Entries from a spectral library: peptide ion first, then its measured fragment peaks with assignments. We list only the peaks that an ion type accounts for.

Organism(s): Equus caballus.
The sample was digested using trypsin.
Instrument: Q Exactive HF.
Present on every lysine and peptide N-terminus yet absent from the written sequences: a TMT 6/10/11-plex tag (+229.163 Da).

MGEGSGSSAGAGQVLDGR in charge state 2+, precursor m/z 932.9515
112.087 30 imm R-NH3
158.092 38 y1-NH3
175.119 124 y1
186.087 35 int GQ
215.114 65 y2-NH3
230.170 412 intact tag
232.140 999 y2
330.141 46 y3-NH3
333.216 128 a1
347.167 56 y3
361.210 153 b1
418.232 72 b2
443.225 42 y4-NH3
460.250 34 y4
519.281 45 a3
547.274 168 b3
604.297 38 b4
691.329 61 b5
744.397 36 y7
748.347 40 b6
835.381 58 b7
872.460 81 y9
894.420 49 a8
922.412 83 b8
923.951 102 parent-H2O++
943.495 32 y10
993.450 87 b9
1050.474 65 b10
1121.508 56 b11
1174.579 63 y13
1178.530 34 b12
1261.619 36 y14
1306.595 67 b13
1318.629 116 y15
1405.660 42 b14
1504.692 189 y17
1633.768 180 b16
Est. probability: 99%

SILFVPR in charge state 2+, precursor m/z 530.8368
112.087 138 imm R-NH3
120.081 753 imm F
158.092 220 y1-NH3
175.119 620 y1
227.175 38 int IL
230.170 743 intact tag
255.145 668 y2-NH3
261.159 52 int LF
272.171 328 y2
289.207 105 a1
317.202 278 b1
354.213 67 y3-NH3
371.240 69 y3
374.244 49 int ILF
402.291 98 a2
412.274 38 b2-H2O
430.286 399 b2
515.375 81 a3
518.308 102 y4
543.370 926 b3
631.393 129 y5
662.443 144 a4
690.438 999 b4
744.476 110 y6
761.511 71 a5
789.508 287 b5
Est. probability: 99%

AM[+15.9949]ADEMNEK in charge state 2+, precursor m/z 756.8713
230.170 345 intact tag
273.212 105 a1
301.207 134 b1
376.275 151 y1
384.245 39 b2-CH4SO
455.281 36 b3-CH4SO
505.318 57 y2
570.308 95 b4-CH4SO
602.335 24 y3-NH3
619.363 55 y3
699.352 55 b5-CH4SO
724.876 999 parent-CH4SO++
750.401 54 y4
763.352 22 b5
830.394 36 b6-CH4SO
879.443 88 y5
944.432 45 b7-CH4SO
994.474 28 y6
1065.507 59 y7
1073.474 35 b8-CH4SO
1148.549 81 y8-CH4SO
Est. probability: 99%

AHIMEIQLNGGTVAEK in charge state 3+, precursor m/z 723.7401
110.072 297 imm H
172.071 45 int NG
214.155 37 int IQ-CO
216.098 23 int GGT
219.636 30 b2++
228.134 28 int LN
229.093 25 int NGG
230.170 415 intact tag
233.095 23 int ME-CO
242.150 87 int IQ
261.090 81 int ME
273.212 32 a1
276.179 169 b3++
301.207 77 b1
341.699 153 b4++
374.173 35 int IME
376.275 454 y1
406.220 999 b5++
410.270 47 a2
438.266 483 b2
453.757 26 b6-H2O++
462.762 155 b6++
487.308 46 y2-H2O
505.318 367 y2
517.786 30 b7-H2O++
523.355 56 a3
526.791 229 b7++
551.350 419 b3
558.346 29 y3-H2O
576.355 685 y3
583.332 45 b8++
675.423 300 y4
682.390 238 b4
776.470 104 y5
783.438 83 a5
811.433 599 b5
833.491 94 y6
872.503 34 y7-H2O
890.514 200 y7
896.518 44 a6
924.517 271 b6
986.546 31 y8-H2O
987.534 42 y8-NH3
1004.556 179 y8
1052.577 156 b7
1100.616 32 y9-NH3
1117.641 72 y9
1165.660 39 b8
Est. probability: 99%